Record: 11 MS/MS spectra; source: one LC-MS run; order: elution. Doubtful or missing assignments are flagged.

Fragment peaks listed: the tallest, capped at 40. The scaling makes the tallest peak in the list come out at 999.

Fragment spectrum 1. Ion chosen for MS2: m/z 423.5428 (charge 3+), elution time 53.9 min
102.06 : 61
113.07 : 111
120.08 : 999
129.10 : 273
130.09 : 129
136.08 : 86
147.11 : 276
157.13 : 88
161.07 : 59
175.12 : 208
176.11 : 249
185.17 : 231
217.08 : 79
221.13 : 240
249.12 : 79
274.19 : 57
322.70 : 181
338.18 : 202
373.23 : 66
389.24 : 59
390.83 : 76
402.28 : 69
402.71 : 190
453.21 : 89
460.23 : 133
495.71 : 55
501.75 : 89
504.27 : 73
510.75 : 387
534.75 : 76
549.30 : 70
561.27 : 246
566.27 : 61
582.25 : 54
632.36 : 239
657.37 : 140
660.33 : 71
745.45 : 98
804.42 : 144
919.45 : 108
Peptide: FTTDSEE(cam)KVR, less likely, 35%; FTTDSE(cam)EKVR, less likely, 35%; something unlisted, less likely, 30%
Neutral mass: 1267.607 Da
Matched peaks, assuming the first:
  120.08 immonium F
  510.75 y8^2+
  561.27 y9^2+
  221.13 a2
  175.12 y1
  402.71 y6^2+
  804.42 y6
  460.23 y7^2+
  919.45 y7
  501.75 y8-18^2+
  217.08 internal TD
  249.12 b2
  402.28 y3
  102.06 immonium E
  274.19 y2

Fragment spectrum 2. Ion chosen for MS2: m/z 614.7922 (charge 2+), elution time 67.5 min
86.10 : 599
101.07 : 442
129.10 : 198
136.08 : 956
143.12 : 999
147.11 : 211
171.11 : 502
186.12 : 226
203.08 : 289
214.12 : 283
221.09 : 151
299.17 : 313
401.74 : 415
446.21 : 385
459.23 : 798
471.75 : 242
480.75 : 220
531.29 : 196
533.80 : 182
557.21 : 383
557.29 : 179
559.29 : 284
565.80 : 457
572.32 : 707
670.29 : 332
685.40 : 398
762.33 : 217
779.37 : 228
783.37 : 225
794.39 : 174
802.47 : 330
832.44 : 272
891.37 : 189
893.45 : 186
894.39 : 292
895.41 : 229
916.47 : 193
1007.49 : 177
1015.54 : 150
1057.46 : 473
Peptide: LGQM(ox)IISQS(ph)R, highly likely, 85%; LGQM(ox)IIS(ph)QSR, less likely, 10%
Neutral mass: 1227.570 Da | Residues whose order the peaks leave open: L1-G2, S7-R10
Matched peaks, assuming the first:
  143.12 a2
  459.23 y4-98
  572.32 y5-98
  86.10 immonium L/I
  171.11 b2
  565.80 precursor-98^2+
  101.07 immonium Q
  685.40 y6-98
  446.21 b4
  557.21 y4
  670.29 y5
  299.17 b3
  559.29 b5
  832.44 y7-98
  783.37 y6
  480.75 y8-98^2+
  531.29 a5

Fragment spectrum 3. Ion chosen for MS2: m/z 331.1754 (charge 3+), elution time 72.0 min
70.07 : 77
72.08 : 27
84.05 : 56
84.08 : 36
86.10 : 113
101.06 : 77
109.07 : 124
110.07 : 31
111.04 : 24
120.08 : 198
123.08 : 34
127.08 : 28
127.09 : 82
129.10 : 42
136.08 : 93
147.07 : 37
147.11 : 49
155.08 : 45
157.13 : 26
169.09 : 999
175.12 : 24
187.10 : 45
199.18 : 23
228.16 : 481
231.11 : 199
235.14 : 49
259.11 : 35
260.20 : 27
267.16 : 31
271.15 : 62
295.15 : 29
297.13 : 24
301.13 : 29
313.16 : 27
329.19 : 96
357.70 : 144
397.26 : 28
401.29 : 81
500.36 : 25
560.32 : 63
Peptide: EFGPYHIK as its M+1 isotope, almost certain, 98%
Neutral mass: 990.504 Da (M+1 peak) | Residues whose order the peaks leave open: E1-F2
Matched peaks:
  120.08 immonium F
  357.70 y6^2+
  86.10 immonium L/I
  329.19 y5^2+
  136.08 immonium Y
  70.07 immonium P
  560.32 y4
  84.05 immonium E-18
  147.11 y1
  129.10 y1-18
  84.08 immonium K-17
  259.11 b2-18
  110.07 immonium H
  397.26 y3
  260.20 y2

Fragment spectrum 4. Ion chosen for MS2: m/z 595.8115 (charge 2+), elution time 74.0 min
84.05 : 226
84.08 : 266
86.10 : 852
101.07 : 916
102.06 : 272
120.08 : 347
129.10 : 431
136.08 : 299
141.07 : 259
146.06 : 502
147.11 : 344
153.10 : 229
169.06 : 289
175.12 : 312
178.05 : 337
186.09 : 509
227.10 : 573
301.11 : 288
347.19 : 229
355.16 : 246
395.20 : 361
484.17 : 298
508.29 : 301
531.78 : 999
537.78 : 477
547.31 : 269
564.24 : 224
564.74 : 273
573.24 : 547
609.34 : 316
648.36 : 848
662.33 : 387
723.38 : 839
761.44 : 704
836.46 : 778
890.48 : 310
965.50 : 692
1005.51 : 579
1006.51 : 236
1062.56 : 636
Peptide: no peptide assigned
Neutral mass: 1189.608 Da

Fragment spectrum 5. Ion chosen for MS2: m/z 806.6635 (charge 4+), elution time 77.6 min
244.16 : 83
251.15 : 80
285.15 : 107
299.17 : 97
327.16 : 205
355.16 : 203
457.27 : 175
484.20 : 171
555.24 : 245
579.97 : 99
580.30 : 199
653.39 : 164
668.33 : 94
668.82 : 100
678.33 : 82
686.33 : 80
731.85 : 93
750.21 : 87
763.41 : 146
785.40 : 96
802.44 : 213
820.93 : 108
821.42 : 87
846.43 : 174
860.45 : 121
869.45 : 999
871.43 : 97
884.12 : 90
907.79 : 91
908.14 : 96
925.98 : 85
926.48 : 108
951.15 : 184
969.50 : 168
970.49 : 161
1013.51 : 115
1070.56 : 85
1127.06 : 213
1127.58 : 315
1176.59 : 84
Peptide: EGSVEAINAVNNSSLPN(deam)GKEVSDEKPVPGGVK as its M+1 isotope, highly likely, 90%
Neutral mass: 3222.625 Da (M+1 peak) | Residues whose order the peaks leave open: E1-E5, N8-A9, N11-S13, G18-K25, P26-V27, P28-K32
Matched peaks:
  869.45 y17^2+
  555.24 b6-18
  1127.06 y22^2+
  355.16 b4-18
  580.30 y17^3+ isotope
  457.27 y5
  846.43 y25^3+
  484.20 b5-18
  969.50 y19^2+
  653.39 y7
  970.49 b10
  763.41 y15^2+
  860.45 y17-18^2+
  820.93 y16^2+
  926.48 y18^2+ isotope
  285.15 internal NAV
  579.97 y17^3+
  871.43 b9
  299.17 internal AIN
  668.33 b7-18
  907.79 y27^3+
  884.12 y26^3+
  925.98 y18^2+
  1176.59 y23^2+
  686.33 b7

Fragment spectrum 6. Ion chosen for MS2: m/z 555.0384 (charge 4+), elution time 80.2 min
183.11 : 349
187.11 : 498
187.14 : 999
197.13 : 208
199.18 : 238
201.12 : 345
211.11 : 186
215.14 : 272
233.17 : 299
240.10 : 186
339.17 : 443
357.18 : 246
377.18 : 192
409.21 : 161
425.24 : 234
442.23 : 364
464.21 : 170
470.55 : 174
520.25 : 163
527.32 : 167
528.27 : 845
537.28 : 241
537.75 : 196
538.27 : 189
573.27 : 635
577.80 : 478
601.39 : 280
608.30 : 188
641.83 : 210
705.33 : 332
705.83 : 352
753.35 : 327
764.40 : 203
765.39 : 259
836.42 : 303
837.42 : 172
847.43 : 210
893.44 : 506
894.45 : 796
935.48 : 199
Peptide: RPAQK(cam)SSENVQVDLANFEK, less likely, 25%; RPAQKSSE(cam)NVQVDLANFEK, less likely, 10%; something unlisted, more likely than not, 65%
Neutral mass: 2216.124 Da
Matched peaks, assuming the first:
  528.27 b9^2+
  577.80 b10^2+
  442.23 internal VQVD
  537.28 b14^3+
  641.83 b11^2+
  935.48 y8
  608.30 y5

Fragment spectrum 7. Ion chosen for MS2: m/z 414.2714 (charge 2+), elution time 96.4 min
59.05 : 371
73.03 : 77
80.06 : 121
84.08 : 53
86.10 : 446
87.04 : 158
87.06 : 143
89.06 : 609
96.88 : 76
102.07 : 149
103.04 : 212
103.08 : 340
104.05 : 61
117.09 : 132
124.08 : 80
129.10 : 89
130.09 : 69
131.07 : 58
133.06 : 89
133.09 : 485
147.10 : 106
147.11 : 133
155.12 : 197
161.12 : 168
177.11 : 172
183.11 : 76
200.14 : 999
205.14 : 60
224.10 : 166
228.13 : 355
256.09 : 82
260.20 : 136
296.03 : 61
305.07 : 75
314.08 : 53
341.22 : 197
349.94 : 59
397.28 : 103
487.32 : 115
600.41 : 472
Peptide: unknown
Neutral mass: 826.528 Da

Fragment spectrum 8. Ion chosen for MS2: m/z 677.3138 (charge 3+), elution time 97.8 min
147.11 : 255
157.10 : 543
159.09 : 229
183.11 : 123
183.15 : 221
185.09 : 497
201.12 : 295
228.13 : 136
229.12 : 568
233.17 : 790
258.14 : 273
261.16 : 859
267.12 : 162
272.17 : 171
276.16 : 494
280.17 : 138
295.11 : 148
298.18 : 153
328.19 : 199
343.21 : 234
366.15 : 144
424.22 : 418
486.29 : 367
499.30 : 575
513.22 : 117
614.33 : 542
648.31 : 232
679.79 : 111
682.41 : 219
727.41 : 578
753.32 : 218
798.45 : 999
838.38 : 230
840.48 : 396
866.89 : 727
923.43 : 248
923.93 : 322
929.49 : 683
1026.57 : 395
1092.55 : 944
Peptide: SPLGGIFSDIEHNHC(triox)VEK, less likely, 35%; something unlisted, more likely than not, 65%
Neutral mass: 2028.920 Da
Matched peaks:
  866.89 y15^2+
  157.10 a2
  185.09 b2
  276.16 y2
  923.93 y16^2+ isotope
  258.14 y2-18
  147.11 y1
  923.43 y16^2+
  648.31 y17^3+
  838.38 y14^2+
  753.32 y12^2+
  298.18 b3
  280.17 b3-18
  228.13 internal LGG
  679.79 y11^2+

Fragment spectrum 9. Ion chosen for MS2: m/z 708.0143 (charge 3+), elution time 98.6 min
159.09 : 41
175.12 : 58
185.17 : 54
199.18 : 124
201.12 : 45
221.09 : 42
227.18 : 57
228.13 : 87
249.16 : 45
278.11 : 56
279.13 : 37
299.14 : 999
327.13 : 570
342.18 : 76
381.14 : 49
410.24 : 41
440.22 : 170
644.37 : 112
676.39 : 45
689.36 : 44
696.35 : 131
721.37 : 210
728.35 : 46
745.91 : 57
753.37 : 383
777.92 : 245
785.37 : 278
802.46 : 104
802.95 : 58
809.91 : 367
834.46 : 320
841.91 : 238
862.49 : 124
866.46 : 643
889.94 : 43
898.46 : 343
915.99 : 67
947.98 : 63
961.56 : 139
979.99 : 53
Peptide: YYLINSM(diox)MRPLSM(ox)WLR, less likely, 10%; YYLINSMM(diox)RPLSM(ox)WLR, less likely, 10%; YYLINSMMRPLSM(ox)W(diox)LR, less likely, 10%; something unlisted, more likely than not, 70%
Neutral mass: 2121.021 Da
Matched peaks, assuming the first:
  299.14 a2
  866.46 y14-64^2+
  327.13 b2
  753.37 y12-64^2+
  809.91 y13-64^2+
  898.46 y14^2+
  785.37 y12^2+
  841.91 y13^2+
  440.22 b3
  696.35 y11-64^2+
  199.18 internal LI-28
  228.13 internal IN
  947.98 y15-64^2+
  175.12 y1
  227.18 internal LI
  979.99 y15^2+
  728.35 y11^2+
  201.12 internal LS
  889.94 y14-17^2+
  159.09 immonium W

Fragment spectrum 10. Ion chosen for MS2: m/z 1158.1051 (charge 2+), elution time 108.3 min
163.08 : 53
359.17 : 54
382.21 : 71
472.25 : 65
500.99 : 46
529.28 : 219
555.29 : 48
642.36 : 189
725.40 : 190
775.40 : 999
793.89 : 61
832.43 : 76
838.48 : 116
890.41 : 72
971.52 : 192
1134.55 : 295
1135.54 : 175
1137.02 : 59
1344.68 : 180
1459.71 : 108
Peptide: (cam)-IPNFLTIDPIPFDPPSFEAK, about even, 40%; something unlisted, about even, 60%
Neutral mass: 2314.196 Da
Matched peaks:
  775.40 y7
  1134.55 y10
  529.28 b4
  971.52 b8
  725.40 b6-18
  642.36 b5
  1344.68 y12
  838.48 b7-18
  1459.71 y13
  382.21 b3
  472.25 internal PNFL
  359.17 internal PNF

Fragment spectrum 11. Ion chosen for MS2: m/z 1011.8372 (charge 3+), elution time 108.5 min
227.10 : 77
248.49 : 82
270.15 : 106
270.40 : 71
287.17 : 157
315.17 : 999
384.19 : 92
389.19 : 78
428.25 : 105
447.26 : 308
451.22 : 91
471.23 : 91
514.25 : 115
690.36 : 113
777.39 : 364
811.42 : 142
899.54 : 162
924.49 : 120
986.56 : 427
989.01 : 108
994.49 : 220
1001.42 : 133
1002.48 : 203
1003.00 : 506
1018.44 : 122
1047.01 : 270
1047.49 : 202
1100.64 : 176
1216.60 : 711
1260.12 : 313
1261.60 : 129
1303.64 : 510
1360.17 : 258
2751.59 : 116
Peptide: SNILSSPEISTW(diox)NEIYDKLFTSLESK, less likely, 35%; something unlisted, more likely than not, 65%
Neutral mass: 3032.490 Da
Matched peaks:
  315.17 b3
  1216.60 y20^2+
  1303.64 y22^2+
  1260.12 y21^2+
  1047.01 y17^2+
  1360.17 y23^2+
  994.49 y16-18^2+
  287.17 a3
  811.42 y7
  428.25 b4
  227.10 internal PE

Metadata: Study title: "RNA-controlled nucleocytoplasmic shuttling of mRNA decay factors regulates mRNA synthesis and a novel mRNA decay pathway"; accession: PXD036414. Sample: Saccharomyces cerevisiae. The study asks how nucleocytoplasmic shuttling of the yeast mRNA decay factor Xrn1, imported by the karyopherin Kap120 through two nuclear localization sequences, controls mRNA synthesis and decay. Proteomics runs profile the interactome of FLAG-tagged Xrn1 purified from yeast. Conditions of this sample: treatment: anti-FLAG pull-down (bait Xrn1-FLAG); extract: SDS-PAGE in-gel tryptic digest. The digest was prepared with trypsin. Spectra were acquired by HCD fragmentation; the instrument was Q Exactive.